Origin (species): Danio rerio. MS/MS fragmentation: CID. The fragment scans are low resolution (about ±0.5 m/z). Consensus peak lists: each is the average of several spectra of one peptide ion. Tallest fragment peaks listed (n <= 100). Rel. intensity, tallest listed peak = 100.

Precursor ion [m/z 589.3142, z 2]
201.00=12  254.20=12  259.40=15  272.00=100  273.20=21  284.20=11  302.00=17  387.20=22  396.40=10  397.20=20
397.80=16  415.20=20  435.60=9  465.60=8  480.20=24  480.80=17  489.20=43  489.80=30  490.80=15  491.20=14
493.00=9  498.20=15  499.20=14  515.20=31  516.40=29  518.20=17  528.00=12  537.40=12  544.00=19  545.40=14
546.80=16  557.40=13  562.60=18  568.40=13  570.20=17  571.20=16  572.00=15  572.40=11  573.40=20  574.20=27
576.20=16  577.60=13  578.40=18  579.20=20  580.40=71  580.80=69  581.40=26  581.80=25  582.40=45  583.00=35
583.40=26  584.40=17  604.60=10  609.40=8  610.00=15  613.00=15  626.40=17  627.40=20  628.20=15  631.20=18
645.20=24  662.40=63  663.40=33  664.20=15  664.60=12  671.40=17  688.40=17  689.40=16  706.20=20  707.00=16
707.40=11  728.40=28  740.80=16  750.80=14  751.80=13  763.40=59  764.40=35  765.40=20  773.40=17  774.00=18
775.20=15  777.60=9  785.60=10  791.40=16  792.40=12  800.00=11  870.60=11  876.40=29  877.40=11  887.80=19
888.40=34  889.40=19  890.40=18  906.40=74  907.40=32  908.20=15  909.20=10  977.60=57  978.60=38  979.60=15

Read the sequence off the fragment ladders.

With m/z 589.3142 and charge 2+, the precursor has a neutral mass of 1176.614 Da.

y ladder, starting at 19.018 for water plus a proton, read from the C-terminus:
y2 272.00: +252.98 = possibly P + R
y3 387.20: +115.20 = D
y4 515.20: +128.00 = K/Q
y5 662.40: +147.20 = F
y6 763.40: +101.00 = T
y7 876.40: +113.00 = L/I
y8 977.60: +101.20 = T
Last y ion to MH+: 200.02 = possibly A + E, or C + P, or L/I + S, or T + V

Starting from a proton (1.007), the b series reads from the N-terminus:
b2 201.00: +199.99 = possibly A + E, or C + P, or L/I + S, or T + V
b3 302.00: +101.00 = T
b4 415.20: +113.20 = L/I
b? 791.40: +376.20 = a gap, not read here
b? 906.40: +115.00 = D
From the last b ion to the whole peptide (MH+, less water): 253.21 = possibly P + R

Reading, N- to C-terminus: (199.99 Da)TLTF(K/Q)D(252.98 Da) (unresolved stretches are given as masses). Leu and Ile weigh the same, so both are written L.

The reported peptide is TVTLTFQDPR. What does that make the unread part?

Gap 199.99 -> TV (200.116)
Gap 252.98 -> PR (253.154)
The peptide's calculated mass is 1176.614 Da.

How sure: 99%
Interpreted peaks: y2 272.00, y3 387.20, y4 515.20, y5 662.40, y6 763.40, y7 876.40, y8 977.60, y8++ 489.20, b2 201.00, b3 302.00, b4 415.20, b7 791.40, b8 906.40, y2-H2O 254.20, b3-H2O 284.20, b4-H2O 397.20, b7-H2O 773.40, b8-H2O 888.40, parent-H2O++ 580.40, y6 13C 764.40, y7 13C 877.40, b8-H2O 13C 889.40, b8 13C 907.40, y8 13C 978.60